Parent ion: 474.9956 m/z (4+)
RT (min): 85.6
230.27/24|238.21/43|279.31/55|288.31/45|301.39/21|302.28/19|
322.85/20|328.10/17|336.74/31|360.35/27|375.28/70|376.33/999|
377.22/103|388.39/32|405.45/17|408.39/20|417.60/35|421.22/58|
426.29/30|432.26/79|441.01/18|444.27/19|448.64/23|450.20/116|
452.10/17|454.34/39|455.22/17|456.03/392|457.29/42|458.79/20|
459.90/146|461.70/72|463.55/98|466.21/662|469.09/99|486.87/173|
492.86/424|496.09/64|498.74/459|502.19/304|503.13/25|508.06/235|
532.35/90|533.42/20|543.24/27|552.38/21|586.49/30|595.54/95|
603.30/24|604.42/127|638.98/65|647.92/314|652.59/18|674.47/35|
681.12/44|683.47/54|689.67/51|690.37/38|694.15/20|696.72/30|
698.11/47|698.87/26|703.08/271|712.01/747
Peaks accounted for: {"y1": 376.33, "y3": 532.35, "y8(2+)": 604.42, "y9(2+)": 647.92, "b3": 502.19, "b4": 603.30, "b5": 690.37, "b11(2+)": 712.01, "y8-18(2+)": 595.54, "b11-18(2+)": 703.08, "y1 M+1": 377.22, "b3 M+1": 503.13, "y3 M+1": 533.42}
Sequences that fit:
1. [TMT6plex]-ASNTSEVYFDGVK[TMT6plex] with a sodium ion in place of a proton (+21.982 Da) (unlocalised) (highly likely)
From protein: Very long-chain specific acyl-CoA dehydrogenase, mitochondrial (Acadvl, P50544); Taxon: Mus musculus

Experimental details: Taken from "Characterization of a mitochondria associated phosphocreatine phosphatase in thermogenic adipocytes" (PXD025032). Species of origin: Mus musculus. The protease here was trypsin. Instrument: Orbitrap Fusion Lumos (fragmentation by CID). The fragment scans are low resolution (about ±0.5 m/z).